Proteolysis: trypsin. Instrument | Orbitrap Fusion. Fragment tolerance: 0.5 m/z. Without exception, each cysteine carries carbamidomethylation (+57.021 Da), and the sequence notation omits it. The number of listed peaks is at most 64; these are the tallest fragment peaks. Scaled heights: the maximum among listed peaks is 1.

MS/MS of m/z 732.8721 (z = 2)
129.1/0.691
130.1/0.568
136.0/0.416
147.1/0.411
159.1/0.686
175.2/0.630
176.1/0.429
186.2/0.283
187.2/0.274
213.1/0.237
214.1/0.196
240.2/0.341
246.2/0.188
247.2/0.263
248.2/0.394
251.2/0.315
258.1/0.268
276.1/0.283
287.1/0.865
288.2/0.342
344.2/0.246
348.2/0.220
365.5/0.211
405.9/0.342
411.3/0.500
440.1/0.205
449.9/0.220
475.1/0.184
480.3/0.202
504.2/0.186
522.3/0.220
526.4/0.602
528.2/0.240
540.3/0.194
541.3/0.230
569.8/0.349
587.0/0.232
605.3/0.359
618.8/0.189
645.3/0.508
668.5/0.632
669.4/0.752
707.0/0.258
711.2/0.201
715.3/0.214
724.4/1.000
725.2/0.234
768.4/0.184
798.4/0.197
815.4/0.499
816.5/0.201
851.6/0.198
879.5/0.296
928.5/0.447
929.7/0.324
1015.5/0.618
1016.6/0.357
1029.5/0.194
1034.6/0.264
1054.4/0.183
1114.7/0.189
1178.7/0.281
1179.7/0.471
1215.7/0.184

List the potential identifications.
TGQYSIFKEYTK - almost certain, 99%

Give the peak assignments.
y1 147.1
y2 248.2
y3 411.3
y4 540.3
y5 668.5
y6 815.4
y7 928.5
y8 1015.5
y9 1178.7
b2 159.1
b3 287.1
b9 1054.4
y1-H2O 129.1
y4-H2O 522.3
y6-NH3 798.4
immonium Y 136.0
y6 M+1 816.5
y7 M+1 929.7
y8 M+1 1016.6